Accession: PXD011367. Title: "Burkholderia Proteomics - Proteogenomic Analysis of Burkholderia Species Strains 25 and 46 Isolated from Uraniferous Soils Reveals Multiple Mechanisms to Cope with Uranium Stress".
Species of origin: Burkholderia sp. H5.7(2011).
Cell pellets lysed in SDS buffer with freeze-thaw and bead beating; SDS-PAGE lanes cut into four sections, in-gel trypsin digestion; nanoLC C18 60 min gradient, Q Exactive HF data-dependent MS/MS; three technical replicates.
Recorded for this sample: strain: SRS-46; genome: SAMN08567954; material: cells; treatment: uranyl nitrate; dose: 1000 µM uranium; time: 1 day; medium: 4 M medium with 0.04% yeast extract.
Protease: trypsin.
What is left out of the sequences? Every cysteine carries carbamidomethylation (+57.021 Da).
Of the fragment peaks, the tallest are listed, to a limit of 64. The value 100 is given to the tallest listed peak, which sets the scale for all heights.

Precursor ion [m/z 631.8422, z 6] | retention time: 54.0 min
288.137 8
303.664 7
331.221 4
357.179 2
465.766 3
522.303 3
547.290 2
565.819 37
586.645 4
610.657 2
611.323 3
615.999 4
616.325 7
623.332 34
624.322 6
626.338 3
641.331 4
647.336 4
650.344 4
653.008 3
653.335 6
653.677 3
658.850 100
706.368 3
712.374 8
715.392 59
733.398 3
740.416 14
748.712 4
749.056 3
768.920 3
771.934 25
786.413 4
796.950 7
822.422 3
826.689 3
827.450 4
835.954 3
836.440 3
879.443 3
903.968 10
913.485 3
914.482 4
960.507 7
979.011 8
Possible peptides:
1. MGVPVHVNIEEIRKPETDAQLIADSITQQLERR, 0.90
Modified residues: none
Matched intensity: 68%
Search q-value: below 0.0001
Fragment matches:
331.221,y2
465.766,y7++
522.303,y8++
565.819,y9++
623.332,y10++
658.850,y11++
715.392,y12++
771.934,y13++
835.954,y14++
288.137,b3
748.712,b20+++
786.413,b21+++
913.485,y7-NH3
650.344,y11-NH3++
827.450,y14-NH3++
357.179,internal NIE